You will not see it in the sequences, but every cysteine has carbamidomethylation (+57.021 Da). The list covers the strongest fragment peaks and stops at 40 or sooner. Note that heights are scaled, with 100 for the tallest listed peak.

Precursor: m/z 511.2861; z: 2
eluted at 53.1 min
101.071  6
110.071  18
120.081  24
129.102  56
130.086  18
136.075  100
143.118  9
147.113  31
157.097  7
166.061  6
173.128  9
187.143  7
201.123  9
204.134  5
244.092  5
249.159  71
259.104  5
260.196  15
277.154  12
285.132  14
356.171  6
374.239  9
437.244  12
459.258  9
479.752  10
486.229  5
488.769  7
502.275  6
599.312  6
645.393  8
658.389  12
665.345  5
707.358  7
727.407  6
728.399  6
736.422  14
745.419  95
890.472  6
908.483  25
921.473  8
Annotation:
- y1 +K, 147.113
- y2 +L, 260.196
- y3 +N, 374.239
- y6 +GNL, 658.389
- y7 +S, 745.419
- y8 +Y, 908.483
- b2 +LY, 277.154
- y1-H2O, 129.102
- y1-NH3, 130.086
- y7-H2O, 727.407
- y7-NH3, 728.399
- y8-H2O, 890.472
- a2, 249.159
- SGN internal, 259.104
- immonium Y, 136.075
Rank 1: LYSGNLNLK (prob. 99%)
Modified residues: none | Chemical formula: C46H76N12O14 | Theoretical neutral mass: 1020.5604 Da | Bonds covered: 6 of 8 | From protein: Capsule polysaccharide biosynthesis protein (EAJ06_12405, A0A4Q5HCN4) | Organism: Bacteroides intestinalis | Neutral mass: 1020.558 Da | Stretches of unproven order: G4-L6

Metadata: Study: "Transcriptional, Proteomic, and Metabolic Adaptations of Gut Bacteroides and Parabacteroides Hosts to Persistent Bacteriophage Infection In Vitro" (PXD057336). Protease used: trypsin. Tandem mass spectra were obtained on Orbitrap Exploris 480 by means of HCD fragmentation.